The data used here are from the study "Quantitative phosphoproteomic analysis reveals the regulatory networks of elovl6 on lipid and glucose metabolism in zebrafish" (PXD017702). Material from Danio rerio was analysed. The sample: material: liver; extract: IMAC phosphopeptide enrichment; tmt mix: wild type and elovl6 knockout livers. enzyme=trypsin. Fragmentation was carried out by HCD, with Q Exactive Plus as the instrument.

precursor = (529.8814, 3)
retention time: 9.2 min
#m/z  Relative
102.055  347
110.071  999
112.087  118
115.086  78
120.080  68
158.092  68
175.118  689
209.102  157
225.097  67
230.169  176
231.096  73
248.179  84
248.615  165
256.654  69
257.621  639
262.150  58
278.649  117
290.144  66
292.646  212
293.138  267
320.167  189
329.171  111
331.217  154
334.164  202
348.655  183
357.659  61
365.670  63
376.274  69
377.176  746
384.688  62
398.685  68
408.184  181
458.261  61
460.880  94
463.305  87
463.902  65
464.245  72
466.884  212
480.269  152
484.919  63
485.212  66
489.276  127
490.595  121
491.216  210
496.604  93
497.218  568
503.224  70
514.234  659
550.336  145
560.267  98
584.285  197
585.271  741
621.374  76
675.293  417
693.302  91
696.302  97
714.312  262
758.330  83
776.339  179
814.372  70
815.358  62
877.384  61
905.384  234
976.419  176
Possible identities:
#1 (tmt)-TC(cam)S(ph)DTEAHSDR	high
Molecular formula: C55[13C]4H96N18[15N]O28PS
Monoisotopic mass: 1586.6235 Da
Precursor mass error: -0.7 ppm
Bond coverage: 8 of 10
Source protein: Pleckstrin homology domain-containing family A member 3 (plekha3, Q7SXV5)
Protein positions: 242-252
Protein's organism: Danio rerio
Measured neutral mass: 1586.622 Da
Peak assignments: immonium H (110.071), y3 (377.176), y5 (585.271), y1 (175.118), y4 (514.234), y4++ (257.621), parent-H3PO4+++ (497.218), b4-H3PO4 (675.293), immonium E (102.055), y5++ (293.138), y6 (714.312), b6-H3PO4 (905.384), y6-H2O++ (348.655), y7++ (408.184), b5-H3PO4 (776.339), b7-H3PO4 (976.419), cleaved tag (230.169), y4-H2O++ (248.615), int. AH (209.102), b1 (331.217), immonium R-NH3 (112.087), b3-H3PO4 (560.267), y6-H2O (696.302), int. TE (231.096), y1-NH3 (158.092), int. HS (225.097), y2 (290.144), y7 (815.358), y6++ (357.659)